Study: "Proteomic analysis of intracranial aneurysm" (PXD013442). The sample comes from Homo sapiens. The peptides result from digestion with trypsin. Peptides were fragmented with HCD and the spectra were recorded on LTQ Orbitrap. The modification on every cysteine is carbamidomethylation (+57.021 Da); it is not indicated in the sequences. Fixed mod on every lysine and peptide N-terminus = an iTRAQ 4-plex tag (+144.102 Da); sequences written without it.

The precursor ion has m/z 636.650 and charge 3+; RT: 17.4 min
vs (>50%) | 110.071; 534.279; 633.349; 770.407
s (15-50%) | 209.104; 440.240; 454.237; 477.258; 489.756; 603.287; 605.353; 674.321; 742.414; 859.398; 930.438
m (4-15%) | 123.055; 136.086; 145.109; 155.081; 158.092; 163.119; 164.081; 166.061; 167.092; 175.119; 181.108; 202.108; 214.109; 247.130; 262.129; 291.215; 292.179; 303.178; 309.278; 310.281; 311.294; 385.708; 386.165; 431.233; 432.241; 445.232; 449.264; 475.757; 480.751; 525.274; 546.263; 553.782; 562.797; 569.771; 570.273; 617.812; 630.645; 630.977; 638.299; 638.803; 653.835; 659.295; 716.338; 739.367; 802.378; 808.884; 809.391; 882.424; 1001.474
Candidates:
* FGQGVHHAAGQAGNEAGR	secure
Mods: only the fixed ones
Calculated monoisotopic mass: 1906.9268 Da
Share of listed intensity explained: 80%
Bonds covered: 14 of 17
Protein: Suprabasin (SBSN, Q6UWP8)
Organism: Homo sapiens
Neutral mass: 1906.928 Da
Interpreted peaks:
- y1, 175.119
- y3, 303.178
- y5, 546.263
- y6, 603.287
- y7, 674.321
- y8, 802.378
- y9, 859.398
- y10, 930.438
- y11, 1001.474
- y12++, 569.771
- y13++, 638.299
- y15++, 716.338
- y17++, 808.884
- b1, 292.179
- b3, 477.258
- b4, 534.279
- b5, 633.349
- b6, 770.407
- b6++, 385.708
- b7++, 454.237
- b8++, 489.756
- b9++, 525.274
- b10++, 553.782
- b11++, 617.812
- y1-NH3, 158.092
- b7-H2O++, 445.232
- b8-H2O++, 480.751
- a3, 449.264
- a5, 605.353
- a6, 742.414
- precursor-H2O+++, 630.645
- precursor-NH3+++, 630.977
- int(HA-CO), 181.108
- int(HA), 209.104
- imm. H, 110.071
- whole tag, 145.109
- y12++ M+1, 570.273
- y13++ M+1, 638.803
- y17++ M+1, 809.391